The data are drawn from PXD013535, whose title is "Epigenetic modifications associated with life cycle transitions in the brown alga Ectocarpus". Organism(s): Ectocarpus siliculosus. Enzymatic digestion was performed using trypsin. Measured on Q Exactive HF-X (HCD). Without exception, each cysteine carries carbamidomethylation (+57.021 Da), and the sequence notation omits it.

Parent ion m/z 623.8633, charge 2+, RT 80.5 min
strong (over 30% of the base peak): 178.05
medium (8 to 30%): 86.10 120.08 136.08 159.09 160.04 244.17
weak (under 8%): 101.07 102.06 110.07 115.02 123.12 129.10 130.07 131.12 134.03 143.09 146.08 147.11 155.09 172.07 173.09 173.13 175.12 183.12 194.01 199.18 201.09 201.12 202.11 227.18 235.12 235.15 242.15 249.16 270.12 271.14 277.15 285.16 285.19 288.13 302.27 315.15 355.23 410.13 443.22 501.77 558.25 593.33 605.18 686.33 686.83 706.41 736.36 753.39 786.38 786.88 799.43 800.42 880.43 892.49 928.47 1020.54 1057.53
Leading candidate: ILQWLSYVPK, confident, 99%
Calculated monoisotopic mass: 1245.7121 Da
Intensity explained: 29%
Cleavages seen: 6 of 9
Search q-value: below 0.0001
Organism: Ectocarpus siliculosus
Measured neutral mass: 1245.712 Da
Order taken from the database: S6-V8
Interpreted peaks: y1 = 147.11; y2 = 244.17; y5 = 593.33; y6 = 706.41; y7 = 892.49; y8 = 1020.54; b2 = 227.18; b3 = 355.23; y1-H2O = 129.10; y8-H2O 2+ = 501.77; a2 = 199.18; imm. L/I = 86.10; imm. Q = 101.07; imm. Y = 136.08; imm. W = 159.09